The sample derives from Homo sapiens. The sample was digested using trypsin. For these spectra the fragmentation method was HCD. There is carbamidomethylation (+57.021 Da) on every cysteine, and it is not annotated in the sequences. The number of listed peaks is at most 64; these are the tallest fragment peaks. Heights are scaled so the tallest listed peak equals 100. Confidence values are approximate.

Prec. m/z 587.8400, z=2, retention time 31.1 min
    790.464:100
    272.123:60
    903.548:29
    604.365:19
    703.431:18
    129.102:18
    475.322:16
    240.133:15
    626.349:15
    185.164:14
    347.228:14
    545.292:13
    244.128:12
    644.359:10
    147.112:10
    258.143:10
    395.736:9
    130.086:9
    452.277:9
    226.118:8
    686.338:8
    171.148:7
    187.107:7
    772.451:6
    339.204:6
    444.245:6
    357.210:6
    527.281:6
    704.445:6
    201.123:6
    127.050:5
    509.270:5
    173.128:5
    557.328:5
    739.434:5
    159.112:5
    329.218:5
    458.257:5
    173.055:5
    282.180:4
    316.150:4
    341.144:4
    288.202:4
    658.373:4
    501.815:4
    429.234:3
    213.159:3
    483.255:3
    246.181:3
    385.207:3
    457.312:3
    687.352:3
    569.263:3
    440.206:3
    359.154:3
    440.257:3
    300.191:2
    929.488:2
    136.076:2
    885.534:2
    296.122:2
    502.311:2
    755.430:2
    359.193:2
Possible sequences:
1. GDVISVEKTVK | highly likely
Modified residues: none
Chemical formula: C51H91N13O18
Theoretical neutral mass: 1173.6605 Da
Error: +4.2 ppm
Bond coverage: 9 of 10
From protein: Integrin-linked kinase-associated serine/threonine phosphatase 2C (ILKAP, Q9H0C8)
Protein's organism: Homo sapiens
Measured neutral mass: 1173.665 Da
Fragment ions: 147.112 -> y1, 246.181 -> y2, 347.228 -> y3, 475.322 -> y4, 604.365 -> y5, 703.431 -> y6, 790.464 -> y7, 395.736 -> y7++, 903.548 -> y8, 452.277 -> y8++, 501.815 -> y9++, 173.055 -> b2, 272.123 -> b3, 385.207 -> b4, 929.488 -> b9, 129.102 -> y1-H2O, 130.086 -> y1-NH3, 329.218 -> y3-H2O, 457.312 -> y4-H2O, 772.451 -> y7-H2O, 885.534 -> y8-H2O, 244.128 -> a3, 357.210 -> a4, 159.112 -> int. SV-CO, 173.128 -> int. IS-CO, 185.164 -> int. VI-CO, 187.107 -> int. SV, 201.123 -> int. IS, 213.159 -> int. VI, 240.133 -> int. EK-H2O, 258.143 -> int. EK, 282.180 -> int. VIS-H2O, 300.191 -> int. VIS, 316.150 -> int. SVE, 359.193 -> int. EKT, 429.234 -> int. ISVE, 444.245 -> int. SVEK, 458.257 -> int. VEKT